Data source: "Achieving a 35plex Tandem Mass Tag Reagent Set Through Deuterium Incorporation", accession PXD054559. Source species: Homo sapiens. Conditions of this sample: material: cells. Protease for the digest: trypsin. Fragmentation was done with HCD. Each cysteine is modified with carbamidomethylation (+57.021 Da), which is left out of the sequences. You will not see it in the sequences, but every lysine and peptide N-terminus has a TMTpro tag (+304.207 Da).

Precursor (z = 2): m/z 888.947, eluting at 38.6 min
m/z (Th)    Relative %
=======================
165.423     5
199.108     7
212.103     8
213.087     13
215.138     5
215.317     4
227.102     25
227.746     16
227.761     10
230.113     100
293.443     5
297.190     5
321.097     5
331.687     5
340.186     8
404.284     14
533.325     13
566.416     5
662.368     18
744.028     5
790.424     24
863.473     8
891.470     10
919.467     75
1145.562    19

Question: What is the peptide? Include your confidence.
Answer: VEEQEPELTSTPN
Match probability: 99%

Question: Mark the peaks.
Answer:
199.108 → internal TP
212.103 → y(2)-H2O
213.087 → y(2)-NH3
215.138 → internal LT
227.102 → internal EP
230.113 → y(2)
340.186 → internal PEL
404.284 → b(1)
533.325 → b(2)
662.368 → b(3)
790.424 → b(4)
891.470 → a(5)
919.467 → b(5)
1145.562 → b(7)

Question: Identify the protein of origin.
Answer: Complement component 1 Q subcomponent-binding protein, mitochondrial (C1QBP, Q07021), residues 155 to 167.

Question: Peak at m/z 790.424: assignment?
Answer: Peak at m/z 790.424, assigned b(4): the first 4 residues (VEEQ), charge 1+.